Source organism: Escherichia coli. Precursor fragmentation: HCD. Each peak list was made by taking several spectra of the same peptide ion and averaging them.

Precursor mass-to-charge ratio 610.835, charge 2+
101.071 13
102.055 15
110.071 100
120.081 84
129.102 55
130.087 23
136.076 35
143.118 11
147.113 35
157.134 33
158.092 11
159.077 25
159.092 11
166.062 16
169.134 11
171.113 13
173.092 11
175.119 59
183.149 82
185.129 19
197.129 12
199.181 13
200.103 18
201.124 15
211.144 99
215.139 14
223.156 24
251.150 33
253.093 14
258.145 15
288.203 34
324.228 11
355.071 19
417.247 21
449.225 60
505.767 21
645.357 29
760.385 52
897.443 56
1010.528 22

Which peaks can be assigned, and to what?
y1+ +R (175.119); y2+ +L (288.203); y3+ +E (417.247); y5+ +ID (645.357); y6+ +D (760.385); y7+ +H (897.443); y7++ (449.225); y8+ +I (1010.528); y8++ (505.767); b2+ +PL (211.144); b3+ +I (324.228); y1-NH3+ (158.092); a2+ (183.149); int IH-CO (223.156); int IH (251.150); int HD (253.093); Imm-E (102.055); Imm-H (110.071)

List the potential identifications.
PLIHDIDELR, confident, 99%

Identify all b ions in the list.
b2 and b3.

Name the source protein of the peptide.
Beta-1,6-galactofuranosyltransferase WbbI (wbbI, P37749), residues 93 to 102.

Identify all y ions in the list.
y1, y2, y3, y5, y6, y7 and y8.

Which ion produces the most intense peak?
At m/z 110.071 the ion is Imm-H, which denotes the immonium ion of histidine.